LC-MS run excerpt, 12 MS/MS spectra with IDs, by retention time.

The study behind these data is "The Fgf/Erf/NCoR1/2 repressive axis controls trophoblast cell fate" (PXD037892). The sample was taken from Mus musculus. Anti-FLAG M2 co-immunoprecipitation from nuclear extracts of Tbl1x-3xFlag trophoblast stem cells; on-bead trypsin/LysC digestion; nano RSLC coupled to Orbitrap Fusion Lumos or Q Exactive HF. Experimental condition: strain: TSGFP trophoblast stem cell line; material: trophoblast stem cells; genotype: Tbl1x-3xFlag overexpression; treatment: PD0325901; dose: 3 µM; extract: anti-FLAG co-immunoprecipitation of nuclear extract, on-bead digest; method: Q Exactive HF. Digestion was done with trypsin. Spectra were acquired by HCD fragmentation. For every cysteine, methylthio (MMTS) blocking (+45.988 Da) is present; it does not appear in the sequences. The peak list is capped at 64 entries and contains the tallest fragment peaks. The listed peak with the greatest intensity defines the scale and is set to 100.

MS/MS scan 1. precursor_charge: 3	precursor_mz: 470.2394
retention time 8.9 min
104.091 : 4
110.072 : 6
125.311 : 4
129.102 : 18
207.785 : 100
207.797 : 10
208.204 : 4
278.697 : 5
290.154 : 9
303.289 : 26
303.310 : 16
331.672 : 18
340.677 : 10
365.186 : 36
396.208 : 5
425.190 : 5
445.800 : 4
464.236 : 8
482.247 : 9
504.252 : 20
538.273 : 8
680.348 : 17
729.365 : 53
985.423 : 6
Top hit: TRHSPTPQQSNR
Conf.: 0.90
Peaks accounted for: 110.07 = immonium H, 290.15 = b5++, 331.67 = b6-H2O++, 340.68 = b6++, 365.19 = y6++, 464.24 = y8++, 482.25 = b4, 504.25 = y4, 680.35 = b6, 729.37 = y6

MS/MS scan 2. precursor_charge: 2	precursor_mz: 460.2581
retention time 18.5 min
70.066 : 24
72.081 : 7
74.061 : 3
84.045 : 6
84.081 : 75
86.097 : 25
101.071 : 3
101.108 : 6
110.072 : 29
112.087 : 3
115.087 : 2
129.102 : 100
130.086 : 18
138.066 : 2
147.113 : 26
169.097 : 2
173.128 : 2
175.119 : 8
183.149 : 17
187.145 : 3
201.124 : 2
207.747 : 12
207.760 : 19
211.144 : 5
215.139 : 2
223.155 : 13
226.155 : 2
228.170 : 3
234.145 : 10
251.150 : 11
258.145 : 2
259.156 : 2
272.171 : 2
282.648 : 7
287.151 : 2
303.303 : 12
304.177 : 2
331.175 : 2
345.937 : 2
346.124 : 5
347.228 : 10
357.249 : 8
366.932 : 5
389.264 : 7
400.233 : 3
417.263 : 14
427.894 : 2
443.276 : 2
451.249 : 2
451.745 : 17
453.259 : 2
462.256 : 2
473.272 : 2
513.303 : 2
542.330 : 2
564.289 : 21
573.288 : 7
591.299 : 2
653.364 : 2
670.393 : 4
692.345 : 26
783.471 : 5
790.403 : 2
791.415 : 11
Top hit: KVTEDLSK
Conf.: 0.99
Peaks accounted for: 72.08 = immonium V, 74.06 = immonium T, 84.05 = immonium E-H2O, 84.08 = immonium K-NH3, 86.10 = immonium L/I, 101.11 = a1, 129.10 = y1-H2O, 130.09 = y1-NH3, 147.11 = y1, 211.14 = b2-NH3, 228.17 = b2, 234.15 = y2, 287.15 = b5++, 346.12 = int. TED, 347.23 = y3, 451.25 = precursor-H2O++, 451.75 = precursor-NH3++, 462.26 = y4, 573.29 = b5, 591.30 = y5, 692.35 = y6, 791.42 = y7

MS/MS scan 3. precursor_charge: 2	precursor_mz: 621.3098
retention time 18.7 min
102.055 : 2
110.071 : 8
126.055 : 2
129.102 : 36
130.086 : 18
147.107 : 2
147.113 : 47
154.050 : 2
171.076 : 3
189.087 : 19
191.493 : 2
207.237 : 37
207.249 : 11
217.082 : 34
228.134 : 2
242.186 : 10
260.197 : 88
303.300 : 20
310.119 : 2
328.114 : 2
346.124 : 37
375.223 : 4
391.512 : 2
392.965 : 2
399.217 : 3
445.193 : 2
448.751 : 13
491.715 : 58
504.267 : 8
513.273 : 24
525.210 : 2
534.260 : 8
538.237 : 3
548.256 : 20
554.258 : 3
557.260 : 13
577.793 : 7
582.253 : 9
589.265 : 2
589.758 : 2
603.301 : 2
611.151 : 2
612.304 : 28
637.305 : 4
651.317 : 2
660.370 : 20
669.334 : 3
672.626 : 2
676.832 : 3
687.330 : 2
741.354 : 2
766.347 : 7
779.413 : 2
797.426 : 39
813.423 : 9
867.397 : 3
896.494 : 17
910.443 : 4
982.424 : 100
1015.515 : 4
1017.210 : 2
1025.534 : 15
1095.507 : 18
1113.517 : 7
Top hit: SEEVHREDLK
Conf.: 0.99
Peaks accounted for: 102.06 = immonium E, 110.07 = immonium H, 129.10 = y1-H2O, 130.09 = y1-NH3, 147.11 = y1, 189.09 = a2, 217.08 = b2, 242.19 = y2-H2O, 260.20 = y2, 328.11 = b3-H2O, 346.12 = b3, 375.22 = y3, 399.22 = y6++, 445.19 = b4, 448.75 = y7++, 491.72 = b8++, 504.27 = y4, 513.27 = y8++, 538.24 = int. HRED, 548.26 = b9++, 554.26 = a5, 577.79 = y9++, 582.25 = b5, 612.30 = precursor-H2O++, 660.37 = y5, 779.41 = y6-H2O, 797.43 = y6, 867.40 = b7, 896.49 = y7, 982.42 = b8, 1025.53 = y8, 1095.51 = b9

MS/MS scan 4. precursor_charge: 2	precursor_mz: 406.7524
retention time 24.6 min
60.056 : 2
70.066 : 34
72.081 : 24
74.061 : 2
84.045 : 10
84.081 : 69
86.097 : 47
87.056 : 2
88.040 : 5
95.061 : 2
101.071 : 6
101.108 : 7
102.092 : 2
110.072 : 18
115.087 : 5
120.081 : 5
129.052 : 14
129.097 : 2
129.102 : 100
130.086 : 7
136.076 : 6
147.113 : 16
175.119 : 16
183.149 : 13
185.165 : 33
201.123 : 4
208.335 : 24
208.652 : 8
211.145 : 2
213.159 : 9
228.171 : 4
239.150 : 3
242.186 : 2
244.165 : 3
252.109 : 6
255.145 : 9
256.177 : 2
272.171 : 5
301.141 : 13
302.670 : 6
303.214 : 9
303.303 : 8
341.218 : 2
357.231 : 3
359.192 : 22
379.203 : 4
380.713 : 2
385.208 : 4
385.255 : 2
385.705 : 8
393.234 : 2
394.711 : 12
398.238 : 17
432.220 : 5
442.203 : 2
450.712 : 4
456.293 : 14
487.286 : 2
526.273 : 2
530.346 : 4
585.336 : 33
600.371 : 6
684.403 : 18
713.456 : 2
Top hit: KVEALPR
Conf.: 0.99
Peaks accounted for: 70.07 = immonium P, 72.08 = immonium V, 84.05 = immonium E-H2O, 84.08 = immonium K-NH3, 86.10 = immonium L/I, 101.11 = a1, 175.12 = y1, 211.15 = b2-NH3, 228.17 = b2, 255.15 = y2-NH3, 272.17 = y2, 385.26 = y3, 398.24 = precursor-NH3++, 456.29 = y4, 585.34 = y5, 684.40 = y6
Likely co-fragmented peptide: VILKPDK, charge 2, m/z 406.77; its peaks: 147.11 = y1, 213.16 = b2, 359.19 = y3, 487.29 = y4, 600.37 = y5, 713.46 = y6

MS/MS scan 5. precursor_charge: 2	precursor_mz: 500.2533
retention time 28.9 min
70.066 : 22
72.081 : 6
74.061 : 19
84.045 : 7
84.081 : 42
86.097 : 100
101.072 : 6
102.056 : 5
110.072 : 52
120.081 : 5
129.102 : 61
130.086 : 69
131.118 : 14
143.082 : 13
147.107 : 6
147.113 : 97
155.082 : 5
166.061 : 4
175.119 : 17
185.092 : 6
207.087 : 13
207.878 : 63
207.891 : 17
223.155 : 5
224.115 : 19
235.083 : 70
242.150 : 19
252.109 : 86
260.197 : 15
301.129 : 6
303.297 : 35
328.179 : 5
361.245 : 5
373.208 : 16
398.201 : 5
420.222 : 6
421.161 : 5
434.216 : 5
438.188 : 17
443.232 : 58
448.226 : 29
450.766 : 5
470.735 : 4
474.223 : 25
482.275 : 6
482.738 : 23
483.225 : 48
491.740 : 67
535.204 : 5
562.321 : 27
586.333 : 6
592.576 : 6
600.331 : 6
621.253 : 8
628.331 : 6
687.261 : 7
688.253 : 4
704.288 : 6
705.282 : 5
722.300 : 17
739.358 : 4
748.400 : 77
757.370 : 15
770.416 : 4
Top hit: NHWNSTIK
Conf.: 0.99
Peaks accounted for: 74.06 = immonium T, 84.08 = immonium K-NH3, 86.10 = immonium L/I, 110.07 = immonium H, 129.10 = y1-H2O, 130.09 = y1-NH3, 147.11 = y1, 224.12 = a2, 235.08 = b2-NH3, 252.11 = b2, 260.20 = y2, 301.13 = int. WN, 361.25 = y3, 421.16 = b3-NH3, 438.19 = b3, 443.23 = y7++, 491.74 = precursor-NH3++, 535.20 = b4-NH3, 562.32 = y5, 621.25 = b5-H2O, 722.30 = b6-H2O, 748.40 = y6

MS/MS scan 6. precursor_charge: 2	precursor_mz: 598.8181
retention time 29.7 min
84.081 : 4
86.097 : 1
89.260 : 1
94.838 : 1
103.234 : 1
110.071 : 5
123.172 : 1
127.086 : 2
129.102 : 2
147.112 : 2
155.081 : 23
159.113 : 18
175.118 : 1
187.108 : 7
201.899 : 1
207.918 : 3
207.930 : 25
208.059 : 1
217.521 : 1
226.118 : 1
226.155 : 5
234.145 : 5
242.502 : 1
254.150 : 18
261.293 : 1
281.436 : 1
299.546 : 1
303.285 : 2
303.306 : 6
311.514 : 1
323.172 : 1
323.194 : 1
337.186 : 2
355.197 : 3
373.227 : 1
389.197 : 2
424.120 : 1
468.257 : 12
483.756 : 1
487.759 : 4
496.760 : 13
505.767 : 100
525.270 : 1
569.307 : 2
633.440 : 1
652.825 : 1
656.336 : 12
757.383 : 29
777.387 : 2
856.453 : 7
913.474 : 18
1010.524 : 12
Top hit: SVPGVTSTPHSK
Conf.: 0.99
Peaks accounted for: 84.08 = immonium K-NH3, 110.07 = immonium H, 127.09 = int. PG-CO, 129.10 = y1-H2O, 147.11 = y1, 155.08 = int. PG, 159.11 = a2, 187.11 = b2, 234.15 = y2, 254.15 = int. VPG, 323.17 = b4-H2O, 355.20 = int. PGVT, 468.26 = y4, 496.76 = y10-H2O++, 505.77 = y10++, 569.31 = y5, 656.34 = y6, 757.38 = y7, 856.45 = y8, 913.47 = y9, 1010.52 = y10

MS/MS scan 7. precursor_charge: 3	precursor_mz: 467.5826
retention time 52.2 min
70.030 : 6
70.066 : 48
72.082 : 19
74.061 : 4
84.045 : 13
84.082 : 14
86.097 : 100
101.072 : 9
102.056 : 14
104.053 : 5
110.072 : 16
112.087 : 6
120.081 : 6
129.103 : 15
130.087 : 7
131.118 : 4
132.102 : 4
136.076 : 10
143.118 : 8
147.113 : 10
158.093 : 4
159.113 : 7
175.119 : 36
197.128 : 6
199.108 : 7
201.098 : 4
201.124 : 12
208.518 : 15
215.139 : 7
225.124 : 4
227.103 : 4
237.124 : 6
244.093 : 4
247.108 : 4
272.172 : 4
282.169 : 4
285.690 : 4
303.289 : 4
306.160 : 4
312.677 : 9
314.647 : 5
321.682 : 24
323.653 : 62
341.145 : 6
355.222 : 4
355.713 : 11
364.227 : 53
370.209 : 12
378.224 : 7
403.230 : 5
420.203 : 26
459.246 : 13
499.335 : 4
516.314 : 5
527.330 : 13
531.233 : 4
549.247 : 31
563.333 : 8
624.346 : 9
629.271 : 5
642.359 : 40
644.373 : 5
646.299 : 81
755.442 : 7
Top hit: RKLEDLPENMR
Conf.: 0.99
Peaks accounted for: 70.07 = immonium P, 84.05 = immonium E-H2O, 84.08 = immonium K-NH3, 86.10 = immonium L/I, 102.06 = immonium E, 104.05 = immonium M, 112.09 = immonium R-NH3, 158.09 = y1-NH3, 175.12 = y1, 199.11 = int. PE-CO, 227.10 = int. PE, 244.09 = int. EN, 306.16 = y2, 312.68 = b5-H2O++, 314.65 = y5-H2O++, 321.68 = b5++, 323.65 = y5++, 341.15 = int. PEN, 378.22 = b6++, 420.20 = y3, 499.34 = a4, 527.33 = b4, 531.23 = y4-H2O, 549.25 = y4, 624.35 = b5-H2O, 629.27 = y5-NH3, 642.36 = b5, 646.30 = y5, 755.44 = b6

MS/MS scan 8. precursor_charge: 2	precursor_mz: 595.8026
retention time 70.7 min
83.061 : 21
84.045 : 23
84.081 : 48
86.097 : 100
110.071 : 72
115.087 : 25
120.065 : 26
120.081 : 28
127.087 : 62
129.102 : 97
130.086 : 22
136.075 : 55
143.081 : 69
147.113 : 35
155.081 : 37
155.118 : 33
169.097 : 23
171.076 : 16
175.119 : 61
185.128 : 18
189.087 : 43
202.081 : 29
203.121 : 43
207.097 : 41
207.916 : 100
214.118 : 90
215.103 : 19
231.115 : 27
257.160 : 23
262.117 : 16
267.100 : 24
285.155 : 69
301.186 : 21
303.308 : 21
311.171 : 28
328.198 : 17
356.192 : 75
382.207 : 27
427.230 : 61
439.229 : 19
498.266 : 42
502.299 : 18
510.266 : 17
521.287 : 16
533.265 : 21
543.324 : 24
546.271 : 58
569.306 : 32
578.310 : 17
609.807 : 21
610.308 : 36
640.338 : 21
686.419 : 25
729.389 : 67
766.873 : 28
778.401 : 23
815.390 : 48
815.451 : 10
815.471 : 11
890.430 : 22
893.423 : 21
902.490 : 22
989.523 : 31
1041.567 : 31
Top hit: SNSSEALLVDR
Conf.: 0.90
Peaks accounted for: 84.05 = immonium E-H2O, 86.10 = immonium L/I, 175.12 = y1, 202.08 = b2, 502.30 = y4, 686.42 = y6, 815.47 = y7, 902.49 = y8, 989.52 = y9

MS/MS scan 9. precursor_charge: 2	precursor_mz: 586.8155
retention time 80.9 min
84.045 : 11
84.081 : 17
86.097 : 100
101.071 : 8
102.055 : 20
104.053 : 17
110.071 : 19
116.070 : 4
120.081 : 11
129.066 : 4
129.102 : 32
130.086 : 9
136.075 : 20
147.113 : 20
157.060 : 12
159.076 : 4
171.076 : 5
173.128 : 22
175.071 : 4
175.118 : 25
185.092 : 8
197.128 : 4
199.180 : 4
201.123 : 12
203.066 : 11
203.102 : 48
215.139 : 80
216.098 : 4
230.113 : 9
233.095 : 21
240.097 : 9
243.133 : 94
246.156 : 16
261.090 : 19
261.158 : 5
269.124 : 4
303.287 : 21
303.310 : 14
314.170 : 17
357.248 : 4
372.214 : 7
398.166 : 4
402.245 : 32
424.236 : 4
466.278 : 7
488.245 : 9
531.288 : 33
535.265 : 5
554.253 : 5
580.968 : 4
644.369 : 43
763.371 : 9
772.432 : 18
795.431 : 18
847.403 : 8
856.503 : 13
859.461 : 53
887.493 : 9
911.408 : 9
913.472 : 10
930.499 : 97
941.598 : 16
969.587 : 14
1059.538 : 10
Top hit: LEASQLEGVAR
Conf.: 0.99
Peaks accounted for: 84.05 = immonium E-H2O, 86.10 = immonium L/I, 101.07 = immonium Q, 102.06 = immonium E, 159.08 = int. AS, 175.12 = y1, 215.14 = a2, 216.10 = int. SQ, 243.13 = b2, 246.16 = y2, 314.17 = b3, 402.25 = y4, 531.29 = y5, 644.37 = y6, 772.43 = y7, 859.46 = y8, 913.47 = y9-NH3, 930.50 = y9, 1059.54 = y10

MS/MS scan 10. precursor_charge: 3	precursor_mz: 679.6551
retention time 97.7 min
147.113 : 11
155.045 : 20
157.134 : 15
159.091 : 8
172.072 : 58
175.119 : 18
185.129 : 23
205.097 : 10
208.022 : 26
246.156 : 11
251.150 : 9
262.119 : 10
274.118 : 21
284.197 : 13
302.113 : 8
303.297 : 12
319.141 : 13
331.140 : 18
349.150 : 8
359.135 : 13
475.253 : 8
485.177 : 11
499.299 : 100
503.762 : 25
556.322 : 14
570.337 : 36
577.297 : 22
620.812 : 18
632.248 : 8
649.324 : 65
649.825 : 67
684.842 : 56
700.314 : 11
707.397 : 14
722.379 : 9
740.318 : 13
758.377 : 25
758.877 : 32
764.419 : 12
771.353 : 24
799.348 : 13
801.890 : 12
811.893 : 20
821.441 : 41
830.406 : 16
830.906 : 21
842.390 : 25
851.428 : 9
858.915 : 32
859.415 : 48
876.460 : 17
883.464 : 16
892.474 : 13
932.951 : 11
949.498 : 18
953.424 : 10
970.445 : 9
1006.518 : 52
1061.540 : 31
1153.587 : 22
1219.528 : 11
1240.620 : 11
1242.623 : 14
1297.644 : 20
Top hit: LHEQLTESEQAAQCYIK
Conf.: 0.90
Peaks accounted for: 147.11 = y1, 251.15 = b2, 700.31 = y5, 722.38 = b6, 771.35 = y6, 842.39 = y7, 851.43 = b7, 953.42 = y8-NH3, 970.45 = y8

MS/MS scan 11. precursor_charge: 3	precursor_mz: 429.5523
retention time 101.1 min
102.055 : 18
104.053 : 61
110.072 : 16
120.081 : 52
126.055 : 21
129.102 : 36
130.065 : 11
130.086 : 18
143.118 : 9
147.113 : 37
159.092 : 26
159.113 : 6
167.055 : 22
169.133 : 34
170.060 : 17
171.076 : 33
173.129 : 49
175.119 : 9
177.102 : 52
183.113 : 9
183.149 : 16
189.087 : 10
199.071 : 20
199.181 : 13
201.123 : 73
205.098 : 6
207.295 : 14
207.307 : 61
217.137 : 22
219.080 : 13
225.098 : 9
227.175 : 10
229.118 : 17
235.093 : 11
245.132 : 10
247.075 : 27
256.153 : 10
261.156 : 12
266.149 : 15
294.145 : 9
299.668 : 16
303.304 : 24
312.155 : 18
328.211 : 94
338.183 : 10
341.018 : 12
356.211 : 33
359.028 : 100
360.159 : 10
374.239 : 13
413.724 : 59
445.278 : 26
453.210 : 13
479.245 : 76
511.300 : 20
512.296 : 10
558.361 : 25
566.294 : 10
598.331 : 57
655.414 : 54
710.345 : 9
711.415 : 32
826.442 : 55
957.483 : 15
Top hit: ESLMDLSHLNK
Conf.: 0.99
Peaks accounted for: 102.06 = a1, 104.05 = immonium M, 110.07 = immonium H, 129.10 = y1-H2O, 130.09 = y1-NH3, 147.11 = y1, 189.09 = a2, 199.07 = b2-H2O, 256.15 = y4++, 261.16 = y2, 299.67 = y5++, 312.16 = b3-H2O, 338.18 = int. LSH, 356.21 = y6++, 360.16 = int. LMD, 374.24 = y3, 413.72 = y7++, 453.21 = int. DLSH, 479.25 = y8++, 511.30 = y4, 598.33 = y5, 711.42 = y6, 826.44 = y7, 957.48 = y8

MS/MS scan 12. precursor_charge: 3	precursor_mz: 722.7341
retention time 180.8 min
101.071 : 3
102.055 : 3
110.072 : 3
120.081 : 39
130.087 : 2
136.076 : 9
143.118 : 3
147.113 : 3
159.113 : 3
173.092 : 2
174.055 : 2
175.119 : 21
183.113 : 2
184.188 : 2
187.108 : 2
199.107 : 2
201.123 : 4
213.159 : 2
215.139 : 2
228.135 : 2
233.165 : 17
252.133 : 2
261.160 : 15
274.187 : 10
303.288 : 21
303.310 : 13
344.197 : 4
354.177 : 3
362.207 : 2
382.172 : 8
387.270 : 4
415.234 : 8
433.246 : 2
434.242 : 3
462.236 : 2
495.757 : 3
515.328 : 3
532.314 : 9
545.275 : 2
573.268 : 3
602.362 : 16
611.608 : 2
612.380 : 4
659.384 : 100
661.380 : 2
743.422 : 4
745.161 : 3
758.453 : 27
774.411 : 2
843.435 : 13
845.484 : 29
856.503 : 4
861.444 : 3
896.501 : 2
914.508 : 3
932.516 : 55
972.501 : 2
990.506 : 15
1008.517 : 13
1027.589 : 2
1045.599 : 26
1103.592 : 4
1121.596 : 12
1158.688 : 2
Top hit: FLTAVQGGSFILSSVGSQLVR
Conf.: 0.99
Peaks accounted for: 101.07 = immonium Q, 120.08 = immonium F, 159.11 = int. SV-CO, 173.09 = int. TA, 175.12 = y1, 183.11 = int. LS-H2O, 187.11 = int. SV, 201.12 = int. LS, 213.16 = int. LV, 215.14 = int. LT, 228.14 = int. VQ, 233.17 = a2, 261.16 = b2, 274.19 = y2, 344.20 = b3-H2O, 362.21 = b3, 387.27 = y3, 415.23 = b4-H2O, 433.25 = b4, 515.33 = y4, 532.31 = b5, 602.36 = y5, 659.38 = y6, 758.45 = y7, 774.41 = b8, 843.44 = b9-H2O, 845.48 = y8, 861.44 = b9, 914.51 = y9-H2O, 932.52 = y9, 990.51 = b10-H2O, 1008.52 = b10, 1027.59 = y10-H2O, 1045.60 = y10, 1103.59 = b11-H2O, 1121.60 = b11, 1158.69 = y11